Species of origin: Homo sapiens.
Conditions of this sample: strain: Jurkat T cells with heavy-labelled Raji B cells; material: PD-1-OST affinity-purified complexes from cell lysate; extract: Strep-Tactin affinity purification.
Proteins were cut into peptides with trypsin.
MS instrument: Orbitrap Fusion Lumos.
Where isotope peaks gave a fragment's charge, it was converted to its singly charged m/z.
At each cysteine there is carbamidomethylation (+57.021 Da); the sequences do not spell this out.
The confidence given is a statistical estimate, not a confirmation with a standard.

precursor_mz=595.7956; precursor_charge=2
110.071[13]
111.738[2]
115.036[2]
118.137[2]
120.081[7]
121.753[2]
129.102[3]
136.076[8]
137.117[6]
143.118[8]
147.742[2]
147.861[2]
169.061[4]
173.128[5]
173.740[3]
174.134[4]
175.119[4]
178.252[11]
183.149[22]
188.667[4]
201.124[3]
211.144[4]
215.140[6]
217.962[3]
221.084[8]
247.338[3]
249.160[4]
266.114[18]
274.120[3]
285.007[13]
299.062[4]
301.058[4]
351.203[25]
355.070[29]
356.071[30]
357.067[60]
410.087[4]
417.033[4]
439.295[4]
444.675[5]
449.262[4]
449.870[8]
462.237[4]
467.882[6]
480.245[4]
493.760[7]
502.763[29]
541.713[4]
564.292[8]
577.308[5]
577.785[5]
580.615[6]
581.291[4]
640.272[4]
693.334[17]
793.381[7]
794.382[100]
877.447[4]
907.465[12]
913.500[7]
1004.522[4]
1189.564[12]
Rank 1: EGPITEDFFK[Label:13C(6)15N(2)] [confident, 99%]
Precursor mass error: +1.7 ppm | Bond coverage: 6 of 9 | Protein match: Conserved oligomeric Golgi complex subunit 6 (COG6, Q9Y2V7) | Position in protein: 175-184 | Measured neutral mass: 1189.577 Da | Order taken from the database: E1-G2, F8-K10
Marked peaks: imm F 120.081; y1-H2O 137.117; b2-H2O 169.061; b3-H2O 266.114; y3 449.262; b5-H2O 480.245; y8-H2O^2+ 493.760; y8^2+ 502.763; y4 564.292; y5 693.334; y6 794.382; y7 907.465; y8 1004.522